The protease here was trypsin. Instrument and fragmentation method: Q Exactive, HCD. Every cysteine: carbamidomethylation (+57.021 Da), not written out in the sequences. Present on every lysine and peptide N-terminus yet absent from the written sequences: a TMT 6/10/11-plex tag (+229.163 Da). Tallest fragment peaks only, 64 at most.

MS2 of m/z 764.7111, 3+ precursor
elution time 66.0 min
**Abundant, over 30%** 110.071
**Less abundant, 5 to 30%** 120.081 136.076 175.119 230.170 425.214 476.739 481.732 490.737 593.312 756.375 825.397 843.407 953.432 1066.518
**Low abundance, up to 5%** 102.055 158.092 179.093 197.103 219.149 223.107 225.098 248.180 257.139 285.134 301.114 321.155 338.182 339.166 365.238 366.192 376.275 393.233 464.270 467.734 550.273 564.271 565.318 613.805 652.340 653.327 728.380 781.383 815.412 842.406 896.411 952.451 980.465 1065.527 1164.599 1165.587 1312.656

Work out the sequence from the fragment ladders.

A neutral mass of 2291.111 Da follows from the precursor at m/z 764.7111 with charge 3+.

In the y series, reading runs from the C-terminus and begins at water plus a proton (19.018):
y1 175.119: +156.101 = R
y2 338.182: +163.063 = Y
y3 425.214: +87.032 = S
y5 652.340: +227.126 = possibly A + R, or L/I + N, or Q + V
y6 781.383: +129.043 = E
y7 896.411: +115.028 = possibly D
y8 953.432: +57.021 = G
y9 1066.518: +113.086 = L/I
y10 1165.587: +99.069 = V
y11 1312.656: +147.069 = F
Subtract the last y ion from the whole peptide (MH+): 979.46 = a gap that this step does not resolve

With a proton (1.007) as the starting point, the b ladder from the N-terminus reads:
b1 393.233: +392.226 = Y with the terminal +229.16
b2 464.270: +71.037 = A
b3 593.312: +129.042 = E
b4 756.375: +163.063 = Y
b5 843.407: +87.032 = S
b6 980.465: +137.058 = H

Together the steps give YAEYSHFVLG(115.028 Da)E(227.126 Da)SYR, with each open stretch written as its mass. Read L as L or I.

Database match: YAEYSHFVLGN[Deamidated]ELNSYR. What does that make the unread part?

Gap 115.028 -> N[Deamidated] (115.027)
Gap 227.126 -> LN (227.127)
Total: 2291.106 Da calculated, 2291.111 Da from the precursor.

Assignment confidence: 90%
Alternatives: YAEYSHFVLGNELN[Deamidated]SYR (confidence 5%)
Fragment annotation (first sequence): 175.119 (y1 +R), 338.182 (y2 +Y), 425.214 (y3 +S), 652.340 (y5 +LN), 781.383 (y6 +E), 896.411 (y7 +N[Deamidated]), 953.432 (y8 +G), 1066.518 (y9 +L), 1165.587 (y10 +V), 1312.656 (y11 +F), 393.233 (b1 +Y), 464.270 (b2 +A), 593.312 (b3 +E), 756.375 (b4 +Y), 843.407 (b5 +S), 980.465 (b6 +H), 490.737 (b6²⁺), 564.271 (b7²⁺ +F), 613.805 (b8²⁺ +V), 158.092 (y1-NH3), 321.155 (y2-NH3), 825.397 (b5-H2O), 481.732 (b6-H2O²⁺), 365.238 (a1), 565.318 (a3), 728.380 (a4), 815.412 (a5), 197.103 (internal SH-CO), 225.098 (internal SH), 257.139 (internal HF-CO), 285.134 (internal HF), 102.055 (imm(E)), 110.071 (imm(H)), 120.081 (imm(F)), 136.076 (imm(Y)), 230.170 (tag ion)